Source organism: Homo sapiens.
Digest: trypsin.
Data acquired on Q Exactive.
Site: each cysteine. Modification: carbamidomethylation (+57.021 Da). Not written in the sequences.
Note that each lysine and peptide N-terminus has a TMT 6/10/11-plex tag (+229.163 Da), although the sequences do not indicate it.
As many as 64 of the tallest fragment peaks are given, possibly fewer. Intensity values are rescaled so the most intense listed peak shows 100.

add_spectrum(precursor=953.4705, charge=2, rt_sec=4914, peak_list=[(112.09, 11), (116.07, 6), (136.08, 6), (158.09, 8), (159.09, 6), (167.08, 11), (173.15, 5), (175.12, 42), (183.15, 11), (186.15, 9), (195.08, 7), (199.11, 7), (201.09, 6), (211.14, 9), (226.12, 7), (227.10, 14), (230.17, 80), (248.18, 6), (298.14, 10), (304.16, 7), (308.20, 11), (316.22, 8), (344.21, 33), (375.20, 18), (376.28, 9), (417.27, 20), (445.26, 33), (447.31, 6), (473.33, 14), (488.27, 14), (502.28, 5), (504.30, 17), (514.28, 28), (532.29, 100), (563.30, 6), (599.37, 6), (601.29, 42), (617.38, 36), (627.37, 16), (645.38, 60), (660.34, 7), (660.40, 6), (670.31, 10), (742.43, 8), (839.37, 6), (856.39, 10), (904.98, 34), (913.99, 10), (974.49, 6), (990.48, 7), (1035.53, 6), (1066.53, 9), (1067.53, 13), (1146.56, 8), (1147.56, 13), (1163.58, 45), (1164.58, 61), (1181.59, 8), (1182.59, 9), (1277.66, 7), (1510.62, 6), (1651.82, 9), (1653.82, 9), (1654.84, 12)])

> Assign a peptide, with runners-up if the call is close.
NTSLPPLWS(ph)PEAER 99%

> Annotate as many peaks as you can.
{"imm R-NH3": 112.09, "y1-NH3": 158.09, "imm W": 159.09, "y1": 175.12, "int. LP-CO": 183.15, "int. PE-CO": 199.11, "int. EA": 201.09, "int. LP": 211.14, "int. PE": 227.10, "whole tag": 230.17, "int. PEA": 298.14, "y2": 304.16, "int. LPP": 308.20, "a1": 316.22, "b1": 344.21, "y3": 375.20, "a2": 417.27, "b2": 445.26, "a3": 504.30, "b3-H2O": 514.28, "b3": 532.29, "y5": 601.29, "a4": 617.38, "b4-H2O": 627.37, "b4": 645.38, "y6-H3PO4": 670.31, "b5": 742.43, "y7-H3PO4": 856.39, "y9-H3PO4": 1066.53, "y10-H3PO4": 1163.58, "y10-H3PO4 13C": 1164.58}

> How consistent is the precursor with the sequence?
Error +1.5 ppm vs. calculated m/z 953.4691.

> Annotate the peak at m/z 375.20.
The ion observed at m/z 375.20 is y3. It represents the last 3 residues (AER), charge 1+.

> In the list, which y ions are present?
y1, y2, y3 and y5.

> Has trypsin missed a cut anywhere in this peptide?
No missed cleavages.